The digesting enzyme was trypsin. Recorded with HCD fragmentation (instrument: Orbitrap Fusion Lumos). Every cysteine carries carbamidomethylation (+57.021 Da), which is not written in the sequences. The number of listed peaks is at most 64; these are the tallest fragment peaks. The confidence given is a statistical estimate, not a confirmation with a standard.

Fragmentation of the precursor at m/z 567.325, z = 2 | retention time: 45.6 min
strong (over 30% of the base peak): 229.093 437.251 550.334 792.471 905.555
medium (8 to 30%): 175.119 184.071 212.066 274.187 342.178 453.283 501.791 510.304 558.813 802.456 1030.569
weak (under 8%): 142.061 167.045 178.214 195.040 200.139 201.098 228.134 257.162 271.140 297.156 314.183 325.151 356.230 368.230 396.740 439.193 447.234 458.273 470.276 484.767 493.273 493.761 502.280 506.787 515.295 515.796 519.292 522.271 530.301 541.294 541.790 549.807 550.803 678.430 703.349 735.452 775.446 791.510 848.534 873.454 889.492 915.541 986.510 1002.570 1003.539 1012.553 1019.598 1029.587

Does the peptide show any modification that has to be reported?
Yes, specifically a diglycine remnant of ubiquitin on K4.

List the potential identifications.
NNIK(gg)LYVR (prob. 0.99)

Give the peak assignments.
792.471 is y5, 550.334 is y4, 229.093 is b2, 905.555 is y6, 437.251 is y3, 175.119 is y1, 212.066 is b2-17, 510.304 is y7^2+, 342.178 is b3, 453.283 is y6^2+, 274.187 is y2, 558.813 is parent-17^2+, 501.791 is y7-17^2+, 200.139 is int(NI-28), 201.098 is a2, 1019.598 is y7, 396.740 is y5^2+, 325.151 is b3-17, 356.230 is int(IK(gg)), 1002.570 is y7-17, 775.446 is y5-17, 519.292 is int(K(gg)LY), 314.183 is a3, 470.276 is int(NIK(gg)), 228.134 is int(NI), 257.162 is y2-17